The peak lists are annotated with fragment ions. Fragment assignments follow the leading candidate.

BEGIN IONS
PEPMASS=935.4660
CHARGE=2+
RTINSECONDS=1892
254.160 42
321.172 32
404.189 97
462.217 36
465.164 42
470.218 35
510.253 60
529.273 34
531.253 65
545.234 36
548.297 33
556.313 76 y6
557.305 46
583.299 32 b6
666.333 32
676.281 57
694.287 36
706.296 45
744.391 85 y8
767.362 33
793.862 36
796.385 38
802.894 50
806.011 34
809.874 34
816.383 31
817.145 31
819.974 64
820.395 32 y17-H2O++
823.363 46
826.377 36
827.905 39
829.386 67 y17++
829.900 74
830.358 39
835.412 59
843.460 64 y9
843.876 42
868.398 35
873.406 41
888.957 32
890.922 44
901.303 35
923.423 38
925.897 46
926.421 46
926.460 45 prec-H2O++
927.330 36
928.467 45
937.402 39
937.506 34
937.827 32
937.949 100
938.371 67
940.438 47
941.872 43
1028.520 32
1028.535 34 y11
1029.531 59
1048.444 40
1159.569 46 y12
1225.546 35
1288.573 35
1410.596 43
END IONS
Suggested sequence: VLGPSEQMGQVTSGPAVGR - probable, 90%
Formula: C78H132N24O27S | Calculated monoisotopic mass: 1868.9414 Da | Precursor mass error: -12.8 ppm | Cleavages seen: 7 of 18 | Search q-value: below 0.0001 | Precursor neutral mass: 1868.917 Da

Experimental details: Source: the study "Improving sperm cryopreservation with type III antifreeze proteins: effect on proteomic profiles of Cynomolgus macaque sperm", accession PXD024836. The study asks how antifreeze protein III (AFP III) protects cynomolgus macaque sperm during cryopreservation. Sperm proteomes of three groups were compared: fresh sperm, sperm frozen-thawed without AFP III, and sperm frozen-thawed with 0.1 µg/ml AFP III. Recorded for this sample: organism: Macaca fascicularis; material: sperm. Enzymatic digestion was performed using trypsin. Instrument: timsTOF Pro.